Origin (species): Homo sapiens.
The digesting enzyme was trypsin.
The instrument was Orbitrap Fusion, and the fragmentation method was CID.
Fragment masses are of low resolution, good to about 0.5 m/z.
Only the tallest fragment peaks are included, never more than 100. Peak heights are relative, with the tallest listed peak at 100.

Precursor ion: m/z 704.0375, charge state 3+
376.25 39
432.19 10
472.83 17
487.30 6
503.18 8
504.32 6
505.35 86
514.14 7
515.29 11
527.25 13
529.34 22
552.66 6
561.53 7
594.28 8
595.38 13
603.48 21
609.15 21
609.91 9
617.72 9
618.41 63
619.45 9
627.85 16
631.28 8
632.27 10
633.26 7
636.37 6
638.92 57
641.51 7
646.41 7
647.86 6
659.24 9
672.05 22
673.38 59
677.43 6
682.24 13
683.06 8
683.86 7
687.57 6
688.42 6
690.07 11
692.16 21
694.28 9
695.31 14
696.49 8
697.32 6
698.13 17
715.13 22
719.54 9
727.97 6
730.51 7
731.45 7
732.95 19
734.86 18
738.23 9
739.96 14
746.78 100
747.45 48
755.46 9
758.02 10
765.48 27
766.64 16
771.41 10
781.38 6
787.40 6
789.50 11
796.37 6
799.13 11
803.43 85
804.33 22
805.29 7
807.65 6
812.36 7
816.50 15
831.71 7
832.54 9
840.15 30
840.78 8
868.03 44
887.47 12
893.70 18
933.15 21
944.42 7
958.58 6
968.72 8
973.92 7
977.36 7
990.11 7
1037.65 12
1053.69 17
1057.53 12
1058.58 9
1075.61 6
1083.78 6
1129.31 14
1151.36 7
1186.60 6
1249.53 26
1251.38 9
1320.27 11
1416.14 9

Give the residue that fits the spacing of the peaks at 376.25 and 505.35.
The gap is 129.10, which matches glutamate (E), residue mass 129.04.

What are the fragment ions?
y1 +K[TMT6plex] = 376.25 | y2 +E = 505.35 | y3 +I = 618.41 | y4 +F = 765.48 | y6 +C[Carbamidomethyl]Q = 1053.69 | y6++ = 527.25 | y10++ = 799.13 | b2 +[TMT6plex]-HM[Oxidation] = 514.14 | b5 +WPF = 944.42 | b5++ = 472.83 | b6 +I = 1057.53 | b6++ = 529.34 | b8++ +C[Carbamidomethyl]Q = 673.38 | b9++ +F = 746.78 | b10++ +I = 803.43 | b11++ +E = 868.03 | y2-H2O = 487.30 | precursor-H2O+++ = 698.13 | y3 isotope = 619.45 | y4 isotope = 766.64 | b6 isotope = 1058.58

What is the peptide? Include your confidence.
[TMT6plex]-HM[Oxidation]WPFIC[Carbamidomethyl]QFIEK[TMT6plex]
Certainty: almost certain

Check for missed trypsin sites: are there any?
Zero missed sites.

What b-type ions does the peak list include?
b2, b5, b6, b8, b9, b10 and b11.

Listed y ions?
y1, y2, y3, y4, y6 and y10.

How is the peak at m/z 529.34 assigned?
m/z 529.34 is due to b6++, that is, the first 6 residues (HMWPFI), charge 2+.